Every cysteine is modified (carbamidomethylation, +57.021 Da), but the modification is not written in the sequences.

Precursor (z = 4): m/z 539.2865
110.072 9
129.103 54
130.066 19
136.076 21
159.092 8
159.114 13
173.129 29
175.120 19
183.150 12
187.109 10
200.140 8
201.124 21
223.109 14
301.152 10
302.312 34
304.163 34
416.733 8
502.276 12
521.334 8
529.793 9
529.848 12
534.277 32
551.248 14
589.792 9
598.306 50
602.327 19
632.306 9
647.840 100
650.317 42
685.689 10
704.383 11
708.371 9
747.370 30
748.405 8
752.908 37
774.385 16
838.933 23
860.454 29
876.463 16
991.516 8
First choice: VSYKGDPIVQHRPMLEER - confident
Mods: none
Molecular formula: C94H152N28O28S
Error: +5.4 ppm
Bonds covered: 12 of 17
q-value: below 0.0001
From protein: Signal transducer and activator of transcription 3 (STAT3, P61635)
Position in protein: 291-308
Precursor neutral mass: 2153.117 Da
Order taken from the database: G5-D6, H11-R12, P13-E16
Identified fragments: 647.840 is y10++, 598.306 is y9++, 650.317 is b6, 752.908 is y12++, 304.163 is y2, 534.277 is y8++, 747.370 is b7, 860.454 is b8, 838.933 is y14++, 136.076 is Imm-Y, 175.120 is y1, 602.327 is y15+++, 774.385 is y6, 159.114 is a2, 502.276 is y12+++, 704.383 is y11++, 187.109 is b2, 301.152 is internal KGD, 685.689 is y17+++, 110.072 is Imm-H, 632.306 is b6-H2O, 589.792 is y9-NH3++

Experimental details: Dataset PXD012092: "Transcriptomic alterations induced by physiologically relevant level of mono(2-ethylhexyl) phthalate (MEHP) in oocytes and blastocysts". The sample was taken from Bos taurus. The study tests whether a physiologically relevant residual level of MEHP (20 nM) during in vitro maturation of bovine oocytes alters the oocytes and the blastocysts derived from them. The oocytes were matured with or without MEHP for 22 h, and a feasibility proteomic comparison was made on pools of 200 mature oocytes per group (control and MEHP). Pooled oocytes lysed in 8 M urea, reduced, alkylated, trypsin digested, desalted on Oasis HLB; nanoAcquity UPLC with a T3 HSS C18 column and a 155 min gradient; Q Exactive HF, DDA Top20. Sample details: material: in vitro matured oocytes (pool of 200). Peptides were produced with trypsin as the protease.